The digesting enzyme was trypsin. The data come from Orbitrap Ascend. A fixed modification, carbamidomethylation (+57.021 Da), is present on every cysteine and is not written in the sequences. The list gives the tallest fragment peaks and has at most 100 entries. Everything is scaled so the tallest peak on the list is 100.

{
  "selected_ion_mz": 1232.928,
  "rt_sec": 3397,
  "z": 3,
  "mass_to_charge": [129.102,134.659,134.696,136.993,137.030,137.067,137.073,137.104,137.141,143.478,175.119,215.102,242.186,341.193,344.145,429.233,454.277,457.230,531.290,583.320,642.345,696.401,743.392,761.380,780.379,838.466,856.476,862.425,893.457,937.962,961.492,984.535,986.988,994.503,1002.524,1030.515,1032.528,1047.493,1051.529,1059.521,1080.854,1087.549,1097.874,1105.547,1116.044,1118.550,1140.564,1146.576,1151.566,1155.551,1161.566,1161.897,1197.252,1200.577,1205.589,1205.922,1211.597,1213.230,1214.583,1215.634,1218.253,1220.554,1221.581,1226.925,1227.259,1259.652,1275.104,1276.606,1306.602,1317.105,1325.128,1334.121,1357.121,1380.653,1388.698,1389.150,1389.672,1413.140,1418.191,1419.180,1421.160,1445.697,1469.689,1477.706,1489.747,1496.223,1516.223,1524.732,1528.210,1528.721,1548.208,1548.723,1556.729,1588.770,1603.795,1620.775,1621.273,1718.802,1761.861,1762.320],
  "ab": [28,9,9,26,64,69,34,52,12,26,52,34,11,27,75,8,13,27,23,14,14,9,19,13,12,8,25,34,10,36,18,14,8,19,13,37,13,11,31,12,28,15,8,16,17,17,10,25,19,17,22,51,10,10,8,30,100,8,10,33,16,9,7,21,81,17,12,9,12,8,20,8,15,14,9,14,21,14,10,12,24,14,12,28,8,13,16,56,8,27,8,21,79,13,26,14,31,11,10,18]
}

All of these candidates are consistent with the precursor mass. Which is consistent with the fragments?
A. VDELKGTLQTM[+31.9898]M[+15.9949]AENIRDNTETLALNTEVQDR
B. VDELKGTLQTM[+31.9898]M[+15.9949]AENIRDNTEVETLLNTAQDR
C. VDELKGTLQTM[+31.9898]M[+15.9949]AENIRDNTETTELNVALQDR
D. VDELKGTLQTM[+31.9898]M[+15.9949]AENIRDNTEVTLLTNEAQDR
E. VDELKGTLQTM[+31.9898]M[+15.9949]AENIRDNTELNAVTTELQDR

(E)

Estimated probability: 90%
Identified fragments:
- 175.119: y1 +R
- 531.290: y4 +LQD
- 761.380: y6 +TE
- 862.425: y7 +T
- 961.492: y8 +V
- 1032.528: y9 +A
- 1146.576: y10 +N
- 1259.652: y11 +L
- 1388.698: y12 +E
- 1489.747: y13 +T
- 1603.795: y14 +N
- 1718.802: y15 +D
- 937.962: y16++ +R
- 994.503: y17++ +I
- 1051.529: y18++ +N
- 1116.044: y19++ +E
- 1151.566: y20++ +A
- 1306.602: y22++ +M[+31.9898]M[+15.9949]
- 1357.121: y23++ +T
- 1421.160: y24++ +Q
- 1477.706: y25++ +L
- 1528.210: y26++ +T
- 1556.729: y27++ +G
- 1620.775: y28++ +K
- 1118.550: y29+++ +L
- 1161.566: y30+++ +E
- 215.102: b2 +VD
- 344.145: b3 +E
- 457.230: b4 +L
- 642.345: b6 +KG
- 743.392: b7 +T
- 856.476: b8 +L
- 984.535: b9 +Q
- 1047.493: b18++
- 1418.191: b25++
- 1325.128: y23-CH4SO++
- 1389.150: y24-CH4SO++
- 1445.697: y25-CH4SO++
- 1496.223: y26-CH4SO++
- 1524.732: y27-CH4SO++
- 1548.208: y27-NH3++
- 1588.770: y28-CH4SO++
- 838.466: b8-H2O
- 429.233: a4
- 1211.597: precursor-CH4SO+++
- 1226.925: precursor-H2O+++
- 1227.259: precursor-NH3+++
- 242.186: internal LK
- 1161.897: y30+++ isotope
- 1528.721: y26++ isotope
- 1548.723: y27-NH3++ isotope
- 1621.273: y28++ isotope